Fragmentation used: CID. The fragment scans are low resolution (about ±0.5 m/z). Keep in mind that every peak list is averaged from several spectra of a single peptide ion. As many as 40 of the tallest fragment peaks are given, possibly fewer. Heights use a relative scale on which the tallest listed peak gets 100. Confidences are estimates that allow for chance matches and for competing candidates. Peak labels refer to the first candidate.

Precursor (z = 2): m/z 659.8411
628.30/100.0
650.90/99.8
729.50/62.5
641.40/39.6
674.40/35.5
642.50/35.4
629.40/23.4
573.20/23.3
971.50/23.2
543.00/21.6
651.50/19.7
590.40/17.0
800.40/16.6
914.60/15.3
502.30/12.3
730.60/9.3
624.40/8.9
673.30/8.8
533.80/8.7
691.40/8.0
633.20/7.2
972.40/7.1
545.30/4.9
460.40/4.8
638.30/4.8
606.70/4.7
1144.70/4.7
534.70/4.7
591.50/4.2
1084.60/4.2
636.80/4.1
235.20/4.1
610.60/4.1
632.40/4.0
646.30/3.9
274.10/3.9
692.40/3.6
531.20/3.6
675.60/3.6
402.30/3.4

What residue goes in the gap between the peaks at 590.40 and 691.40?
The match is threonine (T): gap 101.00, residue mass 101.05.

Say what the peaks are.
- y2+ +VR, 274.10
- y3+ +Q, 402.30
- y4+ +E, 531.20
- y5+ +P, 628.30
- y6+ +T, 729.50
- y7+ +A, 800.40
- y8+ +N, 914.60
- y9+ +G, 971.50
- y10+ +L, 1084.60
- y10++, 543.00
- y11++ +Y, 624.40
- b2+ +AY, 235.20
- b6+, 590.40
- b7+ +T, 691.40
- b11+, 1144.70
- y10-H2O++, 533.80
- b5-NH3+, 502.30
- b6-NH3+, 573.20
- b7-H2O+, 673.30
- b7-NH3+, 674.40
- precursor-H2O++, 650.90
- b6+ iso1, 591.50
- y5+ iso1, 629.40
- b7-NH3+ iso1, 675.60
- b7+ iso1, 692.40
- y6+ iso1, 730.60
- y9+ iso1, 972.40

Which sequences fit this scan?
AYLGNATPEQVR - 99%

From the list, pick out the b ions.
b2, b6, b7 and b11.

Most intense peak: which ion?
m/z: 628.30 | Ion: y5+ | Description: the last 5 residues (PEQVR), charge 1+

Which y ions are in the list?
y2, y3, y4, y5, y6, y7, y8, y9, y10 and y11.

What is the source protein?
Probable mitochondrial chaperone bcs1 (SPAC644.07, Q9P6Q3), residues 366 to 377.